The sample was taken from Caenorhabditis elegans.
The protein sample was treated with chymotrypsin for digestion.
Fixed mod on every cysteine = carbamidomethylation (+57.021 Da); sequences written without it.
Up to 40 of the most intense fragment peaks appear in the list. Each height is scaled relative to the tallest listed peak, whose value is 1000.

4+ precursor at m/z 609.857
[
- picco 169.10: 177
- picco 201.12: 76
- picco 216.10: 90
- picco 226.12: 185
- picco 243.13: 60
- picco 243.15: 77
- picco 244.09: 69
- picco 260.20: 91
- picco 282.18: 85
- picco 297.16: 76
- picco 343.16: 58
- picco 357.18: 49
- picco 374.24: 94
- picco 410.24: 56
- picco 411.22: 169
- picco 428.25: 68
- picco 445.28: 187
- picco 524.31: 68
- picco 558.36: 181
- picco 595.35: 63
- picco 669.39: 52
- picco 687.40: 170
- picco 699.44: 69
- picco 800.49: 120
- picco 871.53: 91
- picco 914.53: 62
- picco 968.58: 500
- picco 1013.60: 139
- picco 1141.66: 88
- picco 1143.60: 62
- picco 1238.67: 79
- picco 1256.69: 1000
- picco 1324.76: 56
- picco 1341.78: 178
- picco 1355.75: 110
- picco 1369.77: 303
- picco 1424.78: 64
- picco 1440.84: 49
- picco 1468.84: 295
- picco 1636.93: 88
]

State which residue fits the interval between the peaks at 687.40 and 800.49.
Spacing 113.09 -> leucine or isoleucine (L/I), residue mass 113.08.

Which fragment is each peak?
260.20 is y2 +KL; 374.24 is y3 +N; 445.28 is y4 +A; 558.36 is y5 +L; 687.40 is y6 +E; 800.49 is y7 +L; 871.53 is y8 +A; 968.58 is y9 +P; 201.12 is b2 +LS; 699.44 is b6; 914.53 is b8 +SQ; 1013.60 is b9 +V; 1141.66 is b10 +Q; 1256.69 is b11 +D; 1369.77 is b12 +I; 1468.84 is b13 +V; 1636.93 is b15 +PA; 428.25 is y4-NH3; 669.39 is y6-H2O; 1238.67 is b11-H2O; 1341.78 is a12; 1440.84 is a13; 169.10 is internal PA; 216.10 is internal SQ; 243.13 is internal LE; 243.15 is internal NK; 244.09 is internal QD; 282.18 is internal PAL; 343.16 is internal VQD; 357.18 is internal QDI; 411.22 is internal PALE; 524.31 is internal PALEL; 595.35 is internal PALELA

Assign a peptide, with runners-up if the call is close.
LSEKKISQVQDIVPALELANKL
Reliability: secure
Lower-ranked matches: none close

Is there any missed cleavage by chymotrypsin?
Yes, 3; the enzyme did not cut after L1, L16 and L18.

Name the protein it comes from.
Chaperonin homolog Hsp-60, mitochondrial (hsp-60, P50140), residues 237 to 258; number of other genes with the same peptide: 1.